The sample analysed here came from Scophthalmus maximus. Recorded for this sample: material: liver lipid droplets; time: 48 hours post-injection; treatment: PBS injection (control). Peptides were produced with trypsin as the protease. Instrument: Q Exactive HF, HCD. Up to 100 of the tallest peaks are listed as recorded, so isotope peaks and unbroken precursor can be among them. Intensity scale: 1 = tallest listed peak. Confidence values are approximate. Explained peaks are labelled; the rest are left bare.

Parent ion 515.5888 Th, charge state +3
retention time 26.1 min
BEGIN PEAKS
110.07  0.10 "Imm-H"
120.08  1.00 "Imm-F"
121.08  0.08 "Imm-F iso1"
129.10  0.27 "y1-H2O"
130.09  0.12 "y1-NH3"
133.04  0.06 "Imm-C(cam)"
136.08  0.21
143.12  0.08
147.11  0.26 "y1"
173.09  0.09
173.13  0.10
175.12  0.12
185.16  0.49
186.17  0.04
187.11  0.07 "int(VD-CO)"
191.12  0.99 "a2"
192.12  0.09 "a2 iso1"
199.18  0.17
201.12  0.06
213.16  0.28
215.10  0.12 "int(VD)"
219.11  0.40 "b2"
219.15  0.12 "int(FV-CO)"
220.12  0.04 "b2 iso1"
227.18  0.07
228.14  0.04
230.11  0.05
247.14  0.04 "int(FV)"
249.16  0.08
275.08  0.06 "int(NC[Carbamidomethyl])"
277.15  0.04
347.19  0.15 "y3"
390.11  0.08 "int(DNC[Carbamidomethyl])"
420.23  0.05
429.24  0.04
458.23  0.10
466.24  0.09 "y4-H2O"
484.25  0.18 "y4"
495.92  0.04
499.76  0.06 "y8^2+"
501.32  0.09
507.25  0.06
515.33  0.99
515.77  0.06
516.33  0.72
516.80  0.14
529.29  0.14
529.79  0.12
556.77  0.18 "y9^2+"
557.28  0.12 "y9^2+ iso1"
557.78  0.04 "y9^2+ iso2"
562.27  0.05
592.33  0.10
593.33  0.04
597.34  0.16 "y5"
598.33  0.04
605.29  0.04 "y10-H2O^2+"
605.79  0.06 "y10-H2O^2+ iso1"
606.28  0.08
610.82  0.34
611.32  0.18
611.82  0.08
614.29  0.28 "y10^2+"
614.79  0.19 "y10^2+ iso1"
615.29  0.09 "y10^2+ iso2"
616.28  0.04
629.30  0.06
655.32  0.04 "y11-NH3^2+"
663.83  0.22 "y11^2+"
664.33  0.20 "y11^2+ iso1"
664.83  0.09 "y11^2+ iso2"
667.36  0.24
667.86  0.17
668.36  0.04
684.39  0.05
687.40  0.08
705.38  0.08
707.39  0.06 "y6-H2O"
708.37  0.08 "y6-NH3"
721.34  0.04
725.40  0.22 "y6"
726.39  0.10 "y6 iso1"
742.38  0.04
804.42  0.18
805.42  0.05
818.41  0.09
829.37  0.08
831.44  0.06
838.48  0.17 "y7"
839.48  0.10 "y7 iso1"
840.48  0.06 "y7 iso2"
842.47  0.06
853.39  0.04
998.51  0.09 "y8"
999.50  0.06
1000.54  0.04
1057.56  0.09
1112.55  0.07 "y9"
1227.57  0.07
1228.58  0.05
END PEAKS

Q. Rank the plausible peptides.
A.
1. AFVDNC[Carbamidomethyl]LQLHAEK	0.99

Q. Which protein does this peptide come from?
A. Long-chain specific acyl-CoA dehydrogenase, mitochondrial (ACADL, A0A6A4TLM0), residues 392 to 404; it is shared, with other genes numbering 1.